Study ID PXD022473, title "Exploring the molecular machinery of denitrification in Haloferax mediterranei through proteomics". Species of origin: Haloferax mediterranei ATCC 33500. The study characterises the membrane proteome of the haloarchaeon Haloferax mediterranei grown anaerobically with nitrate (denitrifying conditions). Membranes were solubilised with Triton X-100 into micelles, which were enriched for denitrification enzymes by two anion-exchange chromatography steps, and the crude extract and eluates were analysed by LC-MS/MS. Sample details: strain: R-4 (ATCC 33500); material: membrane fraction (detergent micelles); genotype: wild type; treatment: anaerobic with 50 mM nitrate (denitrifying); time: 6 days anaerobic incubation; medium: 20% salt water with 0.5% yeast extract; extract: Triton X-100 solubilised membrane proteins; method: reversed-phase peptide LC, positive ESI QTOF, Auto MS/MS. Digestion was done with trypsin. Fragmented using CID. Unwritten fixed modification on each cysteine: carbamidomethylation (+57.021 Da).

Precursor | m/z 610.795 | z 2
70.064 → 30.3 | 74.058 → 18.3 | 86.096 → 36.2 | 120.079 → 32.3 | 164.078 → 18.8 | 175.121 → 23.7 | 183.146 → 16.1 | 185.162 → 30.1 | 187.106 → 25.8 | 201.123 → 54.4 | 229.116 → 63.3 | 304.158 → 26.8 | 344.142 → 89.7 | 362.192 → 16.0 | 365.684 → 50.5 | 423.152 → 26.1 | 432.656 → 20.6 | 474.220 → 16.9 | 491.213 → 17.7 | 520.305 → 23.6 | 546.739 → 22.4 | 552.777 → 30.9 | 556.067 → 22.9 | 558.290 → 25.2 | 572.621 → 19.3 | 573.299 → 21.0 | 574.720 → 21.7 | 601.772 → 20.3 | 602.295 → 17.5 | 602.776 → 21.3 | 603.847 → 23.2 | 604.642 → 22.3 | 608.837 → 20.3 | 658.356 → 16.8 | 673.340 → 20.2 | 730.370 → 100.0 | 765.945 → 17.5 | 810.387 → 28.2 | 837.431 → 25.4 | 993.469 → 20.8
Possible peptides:
1) DLDFPTLDER [98%]
Calculated mass: 1219.5721 Da; Bonds covered: 5 of 9; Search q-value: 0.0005; Protein: Citrate synthase (citZ, I3R1Q7); Residues: 370-379
Peak assignments:
70.064 → 30.3 imm. P | 74.058 → 18.3 ? | 86.096 → 36.2 imm. L/I | 120.079 → 32.3 imm. F | 164.078 → 18.8 ? | 175.121 → 23.7 y1 | 183.146 → 16.1 ? | 185.162 → 30.1 ? | 187.106 → 25.8 ? | 201.123 → 54.4 a2 | 229.116 → 63.3 b2 | 304.158 → 26.8 y2 | 344.142 → 89.7 b3 | 362.192 → 16.0 ? | 365.684 → 50.5 y6^2+ | 423.152 → 26.1 ? | 432.656 → 20.6 ? | 474.220 → 16.9 ? | 491.213 → 17.7 b4 | 520.305 → 23.6 ? | 546.739 → 22.4 ? | 552.777 → 30.9 ? | 556.067 → 22.9 ? | 558.290 → 25.2 ? | 572.621 → 19.3 ? | 573.299 → 21.0 ? | 574.720 → 21.7 ? | 601.772 → 20.3 parent-18^2+ | 602.295 → 17.5 ? | 602.776 → 21.3 ? | 603.847 → 23.2 ? | 604.642 → 22.3 ? | 608.837 → 20.3 ? | 658.356 → 16.8 ? | 673.340 → 20.2 ? | 730.370 → 100.0 y6 | 765.945 → 17.5 ? | 810.387 → 28.2 ? | 837.431 → 25.4 ? | 993.469 → 20.8 ?